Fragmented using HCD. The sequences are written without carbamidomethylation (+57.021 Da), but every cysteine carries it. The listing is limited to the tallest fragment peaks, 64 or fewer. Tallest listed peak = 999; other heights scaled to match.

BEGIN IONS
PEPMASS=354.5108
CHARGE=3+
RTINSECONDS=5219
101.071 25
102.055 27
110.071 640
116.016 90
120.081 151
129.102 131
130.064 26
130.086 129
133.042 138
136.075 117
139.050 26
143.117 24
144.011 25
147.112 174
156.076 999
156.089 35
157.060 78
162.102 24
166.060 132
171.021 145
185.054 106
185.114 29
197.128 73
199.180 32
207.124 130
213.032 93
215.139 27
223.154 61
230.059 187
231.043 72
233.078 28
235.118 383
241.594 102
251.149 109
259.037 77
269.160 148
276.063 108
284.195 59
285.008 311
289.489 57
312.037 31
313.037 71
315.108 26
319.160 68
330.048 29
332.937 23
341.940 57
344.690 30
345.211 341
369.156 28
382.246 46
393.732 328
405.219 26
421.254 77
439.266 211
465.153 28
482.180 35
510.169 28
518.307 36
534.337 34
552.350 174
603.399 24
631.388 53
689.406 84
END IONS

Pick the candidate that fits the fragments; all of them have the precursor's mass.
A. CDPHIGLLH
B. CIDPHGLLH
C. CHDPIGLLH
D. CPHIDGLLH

CDPHIGLLH, option A.

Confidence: high
Ion assignments: y1 (156.08), imm H (110.07), internal-PH (235.12), y6^2 (345.21), y7^2 (393.73), y4 (439.27), y5 (552.35), y2 (269.16), a1 (133.04), internal-PH-CO (207.12), y2-H2O (251.15), b2 (276.06), y6 (689.41), y4-H2O (421.25), internal-IGL (284.20), internal-PHIGLL (631.39), y3 (382.25), internal-PHIGL (518.31), a4 (482.18), b4 (510.17)